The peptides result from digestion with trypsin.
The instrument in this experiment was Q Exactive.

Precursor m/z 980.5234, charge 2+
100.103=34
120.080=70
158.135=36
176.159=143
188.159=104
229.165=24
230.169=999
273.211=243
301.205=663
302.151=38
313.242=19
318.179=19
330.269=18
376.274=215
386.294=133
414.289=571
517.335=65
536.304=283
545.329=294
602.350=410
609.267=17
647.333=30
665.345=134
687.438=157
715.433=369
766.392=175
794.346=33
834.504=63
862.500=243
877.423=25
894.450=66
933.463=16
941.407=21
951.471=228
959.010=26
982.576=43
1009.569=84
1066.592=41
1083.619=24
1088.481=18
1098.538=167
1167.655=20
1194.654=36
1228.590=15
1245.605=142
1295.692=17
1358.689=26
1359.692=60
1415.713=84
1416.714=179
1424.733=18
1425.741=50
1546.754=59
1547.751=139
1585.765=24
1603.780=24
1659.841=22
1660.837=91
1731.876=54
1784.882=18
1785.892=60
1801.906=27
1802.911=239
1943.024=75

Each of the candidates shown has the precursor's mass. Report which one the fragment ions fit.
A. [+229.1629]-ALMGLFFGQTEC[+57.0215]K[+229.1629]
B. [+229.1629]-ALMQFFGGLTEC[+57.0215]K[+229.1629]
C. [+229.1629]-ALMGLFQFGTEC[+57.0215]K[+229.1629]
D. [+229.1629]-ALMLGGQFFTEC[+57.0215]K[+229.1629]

A, i.e. [+229.1629]-ALMGLFFGQTEC[+57.0215]K[+229.1629]. Totals of matched b and y ions: 23 for A, 13 for B, 19 for C and 15 for D.

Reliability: 0.99
Fragment assignments: 120.080 = imm. F, 230.169 = cleaved tag, 273.211 = a1, 301.205 = b1, 302.151 = int LMG, 318.179 = int GLF, 376.274 = y1, 386.294 = a2, 414.289 = b2, 517.335 = a3, 536.304 = y2, 545.329 = b3, 602.350 = b4, 647.333 = y3-H2O, 665.345 = y3, 687.438 = a5, 715.433 = b5, 766.392 = y4, 834.504 = a6, 862.500 = b6, 877.423 = y5-NH3, 894.450 = y5, 933.463 = y6-H2O, 951.471 = y6, 1009.569 = b7, 1066.592 = b8, 1098.538 = y7, 1194.654 = b9, 1228.590 = y8-NH3, 1245.605 = y8, 1295.692 = b10, 1358.689 = y9, 1415.713 = y10, 1424.733 = b11, 1546.754 = y11, 1659.841 = y12